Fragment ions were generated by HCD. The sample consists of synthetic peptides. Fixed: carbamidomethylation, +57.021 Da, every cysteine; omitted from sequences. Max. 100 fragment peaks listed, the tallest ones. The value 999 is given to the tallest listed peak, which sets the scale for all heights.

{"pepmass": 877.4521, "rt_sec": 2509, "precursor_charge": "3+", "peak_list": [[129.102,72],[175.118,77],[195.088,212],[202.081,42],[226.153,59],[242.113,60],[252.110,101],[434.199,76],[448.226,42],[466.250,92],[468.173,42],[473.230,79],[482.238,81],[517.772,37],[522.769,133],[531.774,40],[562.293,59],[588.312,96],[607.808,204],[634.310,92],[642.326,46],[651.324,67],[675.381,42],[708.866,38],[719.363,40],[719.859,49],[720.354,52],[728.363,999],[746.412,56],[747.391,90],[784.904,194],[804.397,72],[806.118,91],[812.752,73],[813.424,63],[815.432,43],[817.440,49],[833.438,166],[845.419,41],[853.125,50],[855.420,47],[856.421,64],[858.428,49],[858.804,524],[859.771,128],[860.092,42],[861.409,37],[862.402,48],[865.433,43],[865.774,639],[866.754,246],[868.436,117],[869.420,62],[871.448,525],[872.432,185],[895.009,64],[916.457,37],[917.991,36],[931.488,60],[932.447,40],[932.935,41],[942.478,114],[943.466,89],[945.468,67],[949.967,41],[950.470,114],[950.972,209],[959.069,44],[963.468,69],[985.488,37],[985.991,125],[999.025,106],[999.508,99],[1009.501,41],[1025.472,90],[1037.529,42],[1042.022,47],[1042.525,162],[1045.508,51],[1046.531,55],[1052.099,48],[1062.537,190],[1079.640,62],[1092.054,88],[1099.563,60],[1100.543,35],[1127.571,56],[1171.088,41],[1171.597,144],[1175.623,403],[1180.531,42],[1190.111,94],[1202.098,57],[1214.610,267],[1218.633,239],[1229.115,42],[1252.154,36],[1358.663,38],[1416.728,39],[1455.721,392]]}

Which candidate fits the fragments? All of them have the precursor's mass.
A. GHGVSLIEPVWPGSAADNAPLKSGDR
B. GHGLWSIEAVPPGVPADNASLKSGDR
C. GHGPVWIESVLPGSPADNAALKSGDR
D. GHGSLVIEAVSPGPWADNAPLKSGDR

C fits best. Matching the b and y ions to the spectrum gives 19 for A, 13 for B, 35 for C and 9 for D.

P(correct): 99%
What each peak is: y1 = 175.12, y4 = 434.20, y5 = 562.29, y6 = 675.38, y7 = 746.41, y8 = 817.44, y9 = 931.49, y9 2+ = 466.25, y10 = 1046.53, y12 = 1214.61, y12 2+ = 607.81, y13 2+ = 651.32, y14 = 1358.66, y15 = 1455.72, y15 2+ = 728.36, y16 2+ = 784.90, y19 2+ = 942.48, y20 2+ = 999.03, y21 2+ = 1092.05, y23 2+ = 1190.11, y24 2+ = 1218.63, y24 3+ = 812.75, b2 = 195.09, b3 = 252.11, b5 = 448.23, b6 = 634.31, b7 = 747.39, b9 = 963.47, b9 2+ = 482.24, b10 = 1062.54, b10 2+ = 531.77, b11 = 1175.62, b11 2+ = 588.31, b14 = 1416.73, b14 2+ = 708.87, b24 2+ = 1171.09, y11-H2O = 1099.56, y11-NH3 = 1100.54, y13-H2O 2+ = 642.33, y15-H2O 2+ = 719.36, y15-NH3 2+ = 719.86, b8-H2O = 858.43, b9-H2O = 945.47, b9-H2O 2+ = 473.23, b10-H2O 2+ = 522.77, parent-H2O 3+ = 871.45, internal PGS = 242.11